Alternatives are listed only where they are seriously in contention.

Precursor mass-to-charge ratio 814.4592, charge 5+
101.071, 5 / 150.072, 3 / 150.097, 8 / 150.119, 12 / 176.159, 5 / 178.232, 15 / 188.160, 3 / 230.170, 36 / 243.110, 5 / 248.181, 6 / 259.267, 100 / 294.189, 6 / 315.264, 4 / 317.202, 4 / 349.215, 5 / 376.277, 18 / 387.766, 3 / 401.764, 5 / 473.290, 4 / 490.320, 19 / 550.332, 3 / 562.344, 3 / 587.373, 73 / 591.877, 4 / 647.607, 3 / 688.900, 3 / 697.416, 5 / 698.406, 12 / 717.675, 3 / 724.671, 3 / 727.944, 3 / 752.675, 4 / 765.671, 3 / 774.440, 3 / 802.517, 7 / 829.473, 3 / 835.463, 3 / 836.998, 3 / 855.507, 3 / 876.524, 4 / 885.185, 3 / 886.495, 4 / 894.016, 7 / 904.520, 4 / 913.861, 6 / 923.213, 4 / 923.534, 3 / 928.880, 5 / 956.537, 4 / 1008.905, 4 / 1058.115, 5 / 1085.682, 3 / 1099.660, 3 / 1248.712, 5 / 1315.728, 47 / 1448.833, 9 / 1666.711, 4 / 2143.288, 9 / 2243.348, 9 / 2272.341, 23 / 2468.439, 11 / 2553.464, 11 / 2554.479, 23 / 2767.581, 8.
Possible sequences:
#1 (tmt)-SQK(tmt)PAETN(deam)K(tmt)NK(tmt)QPQGVNQQSAGNQPNK(tmt) via the M+1 peak, likely
Observed mass: 4067.260 Da (M+1 peak)
Peak assignments:
376.277: y1
490.320: y2
587.373: y3
294.189: y3(2+)
829.473: y5
886.495: y6
956.537: y20(3+)
317.202: b1
802.517: b3
401.764: b3(2+)
1099.660: b6
550.332: b6(2+)
1315.728: b8
836.998: b9(2+)
894.016: b10(2+)
2272.341: b12
2554.479: b15
885.185: b16(3+)
2767.581: b17
923.213: b17(3+)
473.290: y2-NH3
697.416: y4-H2O
698.406: y4-NH3
243.110: internal NQ
101.071: Q immonium
230.170: tag ion

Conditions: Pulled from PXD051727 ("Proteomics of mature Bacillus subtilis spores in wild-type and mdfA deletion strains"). The analysed material came from Bacillus subtilis PY79. The sample: strain: PY79; material: mature spores; extract: high pH reversed-phase peptide fraction; fraction: 6. The protease used was trypsin. Data were collected on Orbitrap Fusion.